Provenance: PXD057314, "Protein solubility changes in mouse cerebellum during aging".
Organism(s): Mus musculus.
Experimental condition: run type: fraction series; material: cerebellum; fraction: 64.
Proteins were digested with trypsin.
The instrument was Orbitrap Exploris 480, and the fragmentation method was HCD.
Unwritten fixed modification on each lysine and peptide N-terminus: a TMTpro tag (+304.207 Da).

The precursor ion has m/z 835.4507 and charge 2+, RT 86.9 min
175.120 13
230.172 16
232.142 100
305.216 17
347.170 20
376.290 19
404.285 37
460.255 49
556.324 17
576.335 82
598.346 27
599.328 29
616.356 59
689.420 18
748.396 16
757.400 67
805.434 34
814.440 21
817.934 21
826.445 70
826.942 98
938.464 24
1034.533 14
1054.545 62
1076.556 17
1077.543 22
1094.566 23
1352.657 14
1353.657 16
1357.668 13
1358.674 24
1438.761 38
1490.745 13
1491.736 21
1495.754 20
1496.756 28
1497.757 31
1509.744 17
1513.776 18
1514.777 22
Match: VGDLYSDLRDGR
Confidence: near certain
PTMs: only the fixed ones
Elemental formula: C65[13C]7H117N19[15N]2O24
Error: +6.7 ppm
Bonds covered: 7 of 11
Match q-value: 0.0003
Protein match: Spectrin beta chain (Sptbn2, Q68FG2)
Protein's organism: Mus musculus
Order not shown by the fragments: G2-D3, Y5-D7, L8-R9
Labelled peaks: 232.142 (y2), 826.942 (prec-NH3^2), 576.335 (b3), 826.445 (prec-H2O^2), 1054.545 (b7), 616.356 (y5), 1438.761 (b10), 404.285 (b1), 599.328 (y5-NH3), 598.346 (y5-H2O), 1094.566 (y9), 1077.543 (y9-NH3), 347.170 (y3), 376.290 (a1), 689.420 (b4), 1076.556 (y9-H2O), 305.216 (tag ion), 748.396 (b11^2), 175.120 (y1)